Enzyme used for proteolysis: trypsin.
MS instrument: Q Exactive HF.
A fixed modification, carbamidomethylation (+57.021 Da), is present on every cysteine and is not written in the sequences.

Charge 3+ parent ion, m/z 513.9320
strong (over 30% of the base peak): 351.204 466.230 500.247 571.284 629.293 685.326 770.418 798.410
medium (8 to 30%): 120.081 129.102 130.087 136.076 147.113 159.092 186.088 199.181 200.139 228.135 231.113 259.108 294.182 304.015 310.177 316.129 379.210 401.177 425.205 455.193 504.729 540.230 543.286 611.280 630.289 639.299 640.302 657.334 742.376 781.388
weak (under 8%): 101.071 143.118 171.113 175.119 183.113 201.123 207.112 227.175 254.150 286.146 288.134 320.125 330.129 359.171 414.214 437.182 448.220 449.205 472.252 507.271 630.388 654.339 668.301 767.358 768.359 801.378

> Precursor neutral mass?
With 1.00728 as the proton mass, (m/z − 1.00728) × 3 = 1538.774 Da.

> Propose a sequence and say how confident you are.
1. RDEVANLIYN[Deamidated]GFK: 99%

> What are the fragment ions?
685.33: b_6; 629.29: y_5; 466.23: y_4; 500.25: b_4; 770.42: a_7; 351.20: y_3; 798.41: b_7; 571.28: b_5; 147.11: y_1; 120.08: Imm-F; 136.08: Imm-Y; 129.10: y_1-H2O; 401.18: b_3; 200.14: int NL-CO; 742.38: y_6; 228.14: int NL; 199.18: int LI-CO; 657.33: a_6; 130.09: y_1-NH3; 294.18: y_2; 781.39: b_7-NH3; 186.09: int AN; 543.29: a_5; 448.22: y_4-H2O; 143.12: int VA-CO; 668.30: b_6-NH3; 449.21: y_4-NH3; 472.25: a_4; 171.11: int VA; 227.18: int LI; 286.15: b_5++; 320.13: int N[Deamidated]GF

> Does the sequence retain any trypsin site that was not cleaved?
1 missed, following R1.